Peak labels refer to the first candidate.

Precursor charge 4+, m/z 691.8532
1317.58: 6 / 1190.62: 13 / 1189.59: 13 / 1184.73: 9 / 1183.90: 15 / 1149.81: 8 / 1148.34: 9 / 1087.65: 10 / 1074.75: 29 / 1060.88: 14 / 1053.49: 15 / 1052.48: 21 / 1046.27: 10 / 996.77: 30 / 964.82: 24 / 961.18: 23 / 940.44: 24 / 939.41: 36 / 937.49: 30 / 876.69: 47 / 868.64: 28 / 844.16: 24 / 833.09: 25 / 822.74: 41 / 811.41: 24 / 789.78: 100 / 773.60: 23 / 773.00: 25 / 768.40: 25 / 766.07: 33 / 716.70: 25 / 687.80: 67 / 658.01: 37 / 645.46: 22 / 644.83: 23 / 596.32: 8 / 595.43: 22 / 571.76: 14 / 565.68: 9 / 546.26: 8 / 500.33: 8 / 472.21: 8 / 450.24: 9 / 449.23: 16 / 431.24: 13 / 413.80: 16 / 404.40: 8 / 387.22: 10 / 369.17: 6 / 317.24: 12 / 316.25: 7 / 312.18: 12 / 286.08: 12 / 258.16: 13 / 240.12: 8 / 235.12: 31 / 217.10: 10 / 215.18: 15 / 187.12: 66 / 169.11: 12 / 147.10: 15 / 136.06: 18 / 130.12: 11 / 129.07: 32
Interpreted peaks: y1 +K (147.10), y3 +GI (317.24), y8 (939.41), y9 +L (1052.48), y10 +H (1189.59), y10^2 (595.43), y11 +Q (1317.58), y14^2 +AYL (833.09), y15^2 +A (868.64), y17^2 +NA (961.18), y18^2 +A (996.77), y19^2 +K (1060.88), y21^3 +PV (773.00), y24^3 +PVD (876.69), b2 +HP (235.12), b4 +VD (449.23), b5 +P (546.26), b6 +V (645.46), b7 +K (773.60), b7^2 (387.22), b16^3 (571.76), y1-H2O (129.07), y21-H2O^2 (1149.81), b2-H2O (217.10), b3-H2O (316.25), b4-H2O (431.24), Imm-Y (136.06), y8 13C (940.44), y9 13C (1053.49)
Likeliest peptide: HPVDPVKANAAAYLQHLCFENEGIK, probability 0.99
Modifications: none | Elemental formula: C124H190N34O36S | Matched intensity: 43% | Bonds covered: 15 of 24 | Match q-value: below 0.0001 | From protein: Splicing regulator ARVCF (Arvcf, P98203) | Location: 371-395 | Residues the ladder does not order: V3-D4, N9-A10, A12-L14, C18-E22, G23-I24

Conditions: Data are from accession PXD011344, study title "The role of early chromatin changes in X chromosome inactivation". The biological material was derived from Mus musculus. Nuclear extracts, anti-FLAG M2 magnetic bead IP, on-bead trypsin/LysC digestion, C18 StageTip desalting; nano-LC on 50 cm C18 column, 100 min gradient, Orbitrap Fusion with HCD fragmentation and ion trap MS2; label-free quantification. Recorded for this sample: strain: TX1072 female embryonic stem cell line or derived clone; material: embryonic stem cell nuclear extract; extract: anti-FLAG immunoprecipitation, on-bead digest. The peptides come from proteins digested with trypsin. Instrument used: Orbitrap Fusion. Fragmentation used: HCD. Expect fragment mass errors of up to 0.5 m/z.